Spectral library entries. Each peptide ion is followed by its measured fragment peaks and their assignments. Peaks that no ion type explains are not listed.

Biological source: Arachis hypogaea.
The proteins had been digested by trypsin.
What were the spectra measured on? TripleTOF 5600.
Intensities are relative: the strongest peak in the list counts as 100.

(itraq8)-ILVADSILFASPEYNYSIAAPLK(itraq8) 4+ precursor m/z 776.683
661.456 100 <y3>
531.376 61 <b2>
630.444 53 <b3>
451.317 50 <y1>
418.290 48 <b1>
885.542 46 <b6-H2O>
903.541 42 <b6>
816.517 38 <b5>
803.521 22 <y5>
998.611 22 <b7-H2O>
701.490 14 <b4>
732.505 14 <y4>
278.112 11 <int. YN>
390.165 11 <int. PEY>
564.408 11 <y2>
314.132 9 <int. SPE>
1016.622 6 <b7>
1129.704 6 <b8>
1003.653 6 <y7>
Certainty: 0.99

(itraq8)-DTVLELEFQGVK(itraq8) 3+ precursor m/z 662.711
451.314 100 <y1>
620.357 67 <b3>
862.471 52 <b5>
607.407 49 <y3>
733.437 34 <b4>
420.236 31 <b1>
521.285 23 <b2>
503.277 22 <b2-H2O>
592.368 18 <a3>
975.557 13 <b6>
1104.615 11 <b7>
550.396 9 <y2>
705.441 8 <a4>
Certainty: 0.99

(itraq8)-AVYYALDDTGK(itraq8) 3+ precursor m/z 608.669
136.074 100 <imm Y>
638.384 89 <b3>
376.251 71 <b1>
475.319 70 <b2>
508.342 33 <y2>
451.317 23 <y1>
801.438 23 <b4>
872.488 21 <b5>
610.393 20 <a3>
305.213 18 <tag ion>
447.322 12 <a2>
839.442 12 <y5>
773.450 12 <a4>
724.412 7 <y4>
157.133 7 <int. AL-CO>
348.250 6 <a1>
207.112 5 <int. YA-CO>
235.107 4 <int. YA>
952.534 3 <y6>
185.127 3 <int. AL>
231.060 3 <int. DD>
821.419 3 <y5-H2O>
Certainty: 0.99

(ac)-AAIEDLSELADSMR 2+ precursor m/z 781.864
298.178 100 <b3>
393.197 68 <y3>
908.403 61 <y8>
1265.584 52 <y11>
270.182 51 <a3>
579.260 51 <y5>
692.352 50 <y6>
358.163 46 <int. IED>
1136.521 43 <y10>
1021.510 38 <y9>
508.216 38 <y4>
821.384 35 <y7>
185.091 30 <b2>
429.201 28 <int. AIED>
542.242 23 <b5>
175.118 22 <y1>
427.216 22 <b4>
243.135 18 <int. IE>
655.340 16 <b6>
185.127 15 <int. AI>
314.174 13 <int. AIE>
306.162 12 <y2>
1247.557 9 <y11-H2O>
724.345 8 <b7-H2O>
1003.499 7 <y9-H2O>
742.365 7 <b7>
215.138 7 <int. IE-CO>
675.326 6 <y6-NH3>
443.252 6 <int. LSEL>
Certainty: 0.99